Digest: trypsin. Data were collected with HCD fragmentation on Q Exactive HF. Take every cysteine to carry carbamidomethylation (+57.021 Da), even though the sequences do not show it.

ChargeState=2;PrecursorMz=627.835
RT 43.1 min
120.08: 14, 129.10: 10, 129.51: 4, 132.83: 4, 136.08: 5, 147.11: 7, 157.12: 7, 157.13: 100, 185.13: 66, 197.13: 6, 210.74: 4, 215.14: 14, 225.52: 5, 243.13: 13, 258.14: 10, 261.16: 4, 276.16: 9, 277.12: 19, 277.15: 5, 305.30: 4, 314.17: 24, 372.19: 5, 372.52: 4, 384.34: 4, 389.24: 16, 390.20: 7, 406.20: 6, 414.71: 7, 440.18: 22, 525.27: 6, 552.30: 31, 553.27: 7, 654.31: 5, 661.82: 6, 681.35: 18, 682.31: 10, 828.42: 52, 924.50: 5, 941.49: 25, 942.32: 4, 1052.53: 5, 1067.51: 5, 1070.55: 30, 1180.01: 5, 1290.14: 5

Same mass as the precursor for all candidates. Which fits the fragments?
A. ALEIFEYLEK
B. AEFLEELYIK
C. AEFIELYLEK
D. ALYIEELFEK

Option A: ALEIFEYLEK.

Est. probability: 0.99
Fragment assignments: {"y1+": 147.11, "y2+": 276.16, "y3+": 389.24, "y4+": 552.30, "y5+": 681.35, "y6+": 828.42, "y6++": 414.71, "y7+": 941.49, "y8+": 1070.55, "b2+": 185.13, "b3+": 314.17, "y1-H2O+": 129.10, "y2-H2O+": 258.14, "y6-NH3++": 406.20, "y8-H2O+": 1052.53, "a2+": 157.13, "int. LE-CO": 215.14, "int. LE": 243.13, "int. IF": 261.16, "int. FE": 277.12, "int. YL": 277.15, "int. EIF-H2O": 372.19, "int. EIF": 390.20, "int. FEY": 440.18, "int. IFEY": 553.27, "imm. F": 120.08, "imm. Y": 136.08}